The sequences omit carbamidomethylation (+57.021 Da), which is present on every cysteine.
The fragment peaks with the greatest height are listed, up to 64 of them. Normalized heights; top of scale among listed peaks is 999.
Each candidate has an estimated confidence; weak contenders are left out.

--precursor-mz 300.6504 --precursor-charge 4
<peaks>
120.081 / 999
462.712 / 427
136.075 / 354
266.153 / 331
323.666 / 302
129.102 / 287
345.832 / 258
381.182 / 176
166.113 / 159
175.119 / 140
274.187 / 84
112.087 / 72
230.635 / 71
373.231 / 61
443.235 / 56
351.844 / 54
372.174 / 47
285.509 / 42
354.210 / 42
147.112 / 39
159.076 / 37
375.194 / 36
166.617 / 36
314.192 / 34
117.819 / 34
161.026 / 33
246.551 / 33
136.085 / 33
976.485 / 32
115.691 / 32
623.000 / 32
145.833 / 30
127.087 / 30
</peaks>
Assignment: FKYDDAERR (confident, 99%)
Calculated mass: 1198.5731 Da; Explained intensity: 71%; Backbone bonds with an ion: 7 of 8; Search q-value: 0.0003; Order not shown by the fragments: F1-K2
Assignments: {"F immonium": 120.081, "y7++": 462.712, "Y immonium": 136.075, "y4++": 266.153, "y5++": 323.666, "y6++": 381.182, "y2++": 166.113, "y1+": 175.119, "R-NH3 immonium": 112.087, "y3++": 230.635, "y3-NH3+": 443.235, "y6-H2O++": 372.174, "y2-NH3+": 314.192}

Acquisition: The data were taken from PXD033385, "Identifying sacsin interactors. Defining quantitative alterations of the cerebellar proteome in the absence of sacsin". Species listed for the study: Homo sapiens and Mus musculus. Digestion was done with trypsin. Method used for fragmentation: HCD.